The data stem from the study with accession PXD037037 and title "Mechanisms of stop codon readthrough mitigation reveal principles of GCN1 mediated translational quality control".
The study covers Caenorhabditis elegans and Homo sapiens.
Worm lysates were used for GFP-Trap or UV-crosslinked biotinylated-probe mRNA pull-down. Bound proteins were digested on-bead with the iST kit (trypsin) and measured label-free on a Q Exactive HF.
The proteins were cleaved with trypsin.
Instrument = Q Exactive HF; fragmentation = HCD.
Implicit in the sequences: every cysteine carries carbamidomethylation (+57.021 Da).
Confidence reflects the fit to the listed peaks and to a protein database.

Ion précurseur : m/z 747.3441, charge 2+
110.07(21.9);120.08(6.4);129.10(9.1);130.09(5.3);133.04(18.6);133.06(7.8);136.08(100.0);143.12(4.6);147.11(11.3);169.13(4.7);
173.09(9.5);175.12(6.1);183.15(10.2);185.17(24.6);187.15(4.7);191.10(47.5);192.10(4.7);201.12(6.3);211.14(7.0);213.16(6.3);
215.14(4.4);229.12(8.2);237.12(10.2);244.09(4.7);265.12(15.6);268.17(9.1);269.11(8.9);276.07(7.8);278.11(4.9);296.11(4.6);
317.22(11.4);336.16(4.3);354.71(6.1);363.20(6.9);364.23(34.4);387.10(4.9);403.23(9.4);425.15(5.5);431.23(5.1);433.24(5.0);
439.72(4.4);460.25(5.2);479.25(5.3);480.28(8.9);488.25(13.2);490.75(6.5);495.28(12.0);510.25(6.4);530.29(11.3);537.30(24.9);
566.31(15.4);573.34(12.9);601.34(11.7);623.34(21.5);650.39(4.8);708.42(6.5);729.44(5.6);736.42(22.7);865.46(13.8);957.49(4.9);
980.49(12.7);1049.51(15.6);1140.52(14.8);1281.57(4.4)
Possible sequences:
1. LLHMAGIEDCYTA	0.99
PTMs: only the fixed ones | Elemental formula: C64H100N16O21S2 | Monoisotopic mass: 1492.6690 Da | Error: +3.1 ppm | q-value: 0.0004 | Protein: Small ribosomal subunit protein uS5 (rps-2, P51403) | Residues: 209-221 | Taxon: Caenorhabditis elegans | Order not shown by the fragments: L1-H3, T12-A13
Peak assignments:
110.07(21.9) H immonium;120.08(6.4) ?;129.10(9.1) ?;130.09(5.3) ?;133.04(18.6) C(cam) immonium;133.06(7.8) ?;136.08(100.0) Y immonium;143.12(4.6) ?;147.11(11.3) ?;169.13(4.7) ?;
173.09(9.5) y_2-H2O;175.12(6.1) ?;183.15(10.2) ?;185.17(24.6) ?;187.15(4.7) ?;191.10(47.5) y_2;192.10(4.7) ?;201.12(6.3) ?;211.14(7.0) ?;213.16(6.3) ?;
215.14(4.4) ?;229.12(8.2) ?;237.12(10.2) int. YT-CO;244.09(4.7) ?;265.12(15.6) int. YT;268.17(9.1) ?;269.11(8.9) int. HM;276.07(7.8) int. DC;278.11(4.9) ?;296.11(4.6) ?;
317.22(11.4) ?;336.16(4.3) y_3-H2O;354.71(6.1) ?;363.20(6.9) ?;364.23(34.4) b_3;387.10(4.9) ?;403.23(9.4) ?;425.15(5.5) int. CYT;431.23(5.1) ?;433.24(5.0) b_8^2;
439.72(4.4) ?;460.25(5.2) ?;479.25(5.3) ?;480.28(8.9) ?;488.25(13.2) ?;490.75(6.5) b_9^2;495.28(12.0) b_4;510.25(6.4) ?;530.29(11.3) ?;537.30(24.9) ?;
566.31(15.4) b_5;573.34(12.9) ?;601.34(11.7) ?;623.34(21.5) b_6;650.39(4.8) ?;708.42(6.5) a_7;729.44(5.6) ?;736.42(22.7) b_7;865.46(13.8) b_8;957.49(4.9) ?;
980.49(12.7) b_9;1049.51(15.6) ?;1140.52(14.8) b_10;1281.57(4.4) ?